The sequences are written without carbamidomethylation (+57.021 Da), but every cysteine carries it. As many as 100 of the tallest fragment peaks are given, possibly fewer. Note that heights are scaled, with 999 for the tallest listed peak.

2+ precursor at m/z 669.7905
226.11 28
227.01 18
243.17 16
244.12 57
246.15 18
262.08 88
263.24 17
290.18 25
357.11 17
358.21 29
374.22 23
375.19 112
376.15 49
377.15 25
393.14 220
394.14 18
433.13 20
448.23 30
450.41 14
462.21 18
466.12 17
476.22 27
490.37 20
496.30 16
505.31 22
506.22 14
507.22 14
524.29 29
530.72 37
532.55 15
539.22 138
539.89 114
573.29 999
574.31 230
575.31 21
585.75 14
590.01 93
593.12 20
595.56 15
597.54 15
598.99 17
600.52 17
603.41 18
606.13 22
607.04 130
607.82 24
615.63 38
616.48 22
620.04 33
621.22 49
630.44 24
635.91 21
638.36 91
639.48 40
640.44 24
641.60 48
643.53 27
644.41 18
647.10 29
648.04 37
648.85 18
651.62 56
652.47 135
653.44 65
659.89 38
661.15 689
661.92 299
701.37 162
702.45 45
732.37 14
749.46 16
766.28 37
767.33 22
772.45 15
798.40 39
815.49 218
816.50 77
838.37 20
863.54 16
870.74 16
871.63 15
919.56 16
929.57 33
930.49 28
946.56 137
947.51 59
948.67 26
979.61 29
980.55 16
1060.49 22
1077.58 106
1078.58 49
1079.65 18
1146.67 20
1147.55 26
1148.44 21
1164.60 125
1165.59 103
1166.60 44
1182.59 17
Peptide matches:
- CTMMNKPWDR (0.99)
Mods: only the fixed ones | Formula: C55H87N17O16S3 | Matched intensity: 66% | Cleavages seen: 9 of 9 | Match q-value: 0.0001 | Protein: RESC1/2 CYTH-like domain-containing protein (28H13.250, Q586X1) | Residues: 331-340 | Stretches of unproven order: none
Peak identities: 244.12 b2-H2O+; 262.08 b2+; 290.18 y2+; 375.19 b3-H2O+; 393.14 b3+; 394.14 b3+ 13C; 476.22 y3+; 524.29 b4+; 539.22 y8++; 573.29 y4+; 574.31 y4+ 13C; 590.01 y9++; 621.22 b5-NH3+; 638.36 b5+; 639.48 b5+ 13C; 661.15 p-H2O++; 701.37 y5+; 702.45 y5+ 13C; 766.28 b6+; 767.33 b6+ 13C; 798.40 y6-NH3+; 815.49 y6+; 816.50 y6+ 13C; 929.57 y7-NH3+; 946.56 y7+; 947.51 y7+ 13C; 1060.49 y8-NH3+; 1077.58 y8+; 1078.58 y8+ 13C; 1147.55 b9-NH3+; 1148.44 b9-NH3+ 13C; 1164.60 b9+; 1165.59 b9+ 13C

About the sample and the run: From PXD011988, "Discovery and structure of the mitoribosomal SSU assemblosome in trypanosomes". The sample was obtained from Trypanosoma brucei brucei TREU927. Conditions of this sample: strain: TREU927; material: affinity-purified mitoribosomal small subunit assembly intermediate. Proteolysis: trypsin. The spectra were recorded on LTQ Orbitrap Elite. The fragment scans are low resolution (about ±0.5 m/z).